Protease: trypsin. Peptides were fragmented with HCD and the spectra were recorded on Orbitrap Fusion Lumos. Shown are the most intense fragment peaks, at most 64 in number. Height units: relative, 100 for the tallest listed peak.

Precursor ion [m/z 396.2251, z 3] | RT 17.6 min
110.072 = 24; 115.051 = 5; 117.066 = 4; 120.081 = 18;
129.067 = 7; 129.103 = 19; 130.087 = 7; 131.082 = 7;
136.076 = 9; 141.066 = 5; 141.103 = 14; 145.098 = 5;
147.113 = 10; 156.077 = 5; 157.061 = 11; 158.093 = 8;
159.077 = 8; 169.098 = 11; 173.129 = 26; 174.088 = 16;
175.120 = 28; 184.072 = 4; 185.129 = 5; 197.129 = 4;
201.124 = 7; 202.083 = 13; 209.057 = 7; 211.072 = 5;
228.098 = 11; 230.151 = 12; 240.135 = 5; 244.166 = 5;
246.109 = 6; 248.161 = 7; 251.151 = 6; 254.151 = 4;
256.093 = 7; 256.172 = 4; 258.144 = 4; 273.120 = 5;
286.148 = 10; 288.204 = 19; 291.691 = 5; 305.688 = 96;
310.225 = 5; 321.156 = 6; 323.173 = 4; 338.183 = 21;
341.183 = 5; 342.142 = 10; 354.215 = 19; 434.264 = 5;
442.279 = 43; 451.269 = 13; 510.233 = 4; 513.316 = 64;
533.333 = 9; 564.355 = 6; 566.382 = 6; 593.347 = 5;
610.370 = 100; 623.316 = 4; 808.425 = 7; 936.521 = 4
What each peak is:
y1+ +R	175.120
y2+ +Y	338.183
y3+ +I	451.269
y4+ +L	564.355
y6+ +ED	808.425
y7+ +K	936.521
b2+ +LH	251.151
b5+ +KED	623.316
y1-NH3+	158.093
y2-NH3+	321.156
Imm-H	110.072
Imm-Y	136.076
Peptide call: LHKEDLIYR - 99%
PTMs: none
Calculated monoisotopic mass: 1185.6506 Da
Error: +2.4 ppm
Bonds covered: 6 of 8
Residues whose order the peaks leave open: L1-H2, E4-D5